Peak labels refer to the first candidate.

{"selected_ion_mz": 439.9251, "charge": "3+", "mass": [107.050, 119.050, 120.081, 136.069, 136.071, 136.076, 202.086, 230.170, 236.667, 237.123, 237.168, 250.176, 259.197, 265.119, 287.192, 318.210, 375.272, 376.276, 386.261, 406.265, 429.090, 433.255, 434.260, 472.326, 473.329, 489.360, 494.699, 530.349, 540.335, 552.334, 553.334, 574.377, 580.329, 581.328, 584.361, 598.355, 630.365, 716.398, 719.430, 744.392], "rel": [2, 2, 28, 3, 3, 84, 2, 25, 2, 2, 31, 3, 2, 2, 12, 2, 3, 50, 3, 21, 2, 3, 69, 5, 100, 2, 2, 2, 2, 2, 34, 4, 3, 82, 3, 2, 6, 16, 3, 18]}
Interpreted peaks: 376.276: y1 | 473.329: y2 | 237.168: y2^2+ | 574.377: y3 | 287.192: b1 | 434.260: b2 | 581.328: b3 | 744.392: b4 | 719.430: y4-H2O | 259.197: a1 | 406.265: a2 | 553.334: a3 | 716.398: a4 | 237.123: int YT-CO | 265.119: int YT | 120.081: imm. F | 136.076: imm. Y | 230.170: whole tag
Candidate sequences:
#1 (tmt)-GFFYTPK(tmt) | confident, 99%
Calculated mass: 1316.7535 Da; Error: +0.0 ppm; Protein: Insulin-1 (Ins1, P01322); Location: 47-53; Species: Rattus norvegicus; Measured neutral mass: 1316.753 Da; Order taken from the database: none

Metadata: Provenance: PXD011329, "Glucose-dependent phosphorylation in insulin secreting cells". In terms of species, the sample is from Rattus norvegicus. The sample: strain: INS-1E; material: cell lysate; medium: Krebs-Ringer bicarbonate HEPES buffer; multiplexed conditions: high glucose 16.7 mM and low glucose 2.5 mM at 5, 30 and 60 min. Digested with trypsin. Instrument used: LTQ Orbitrap Elite.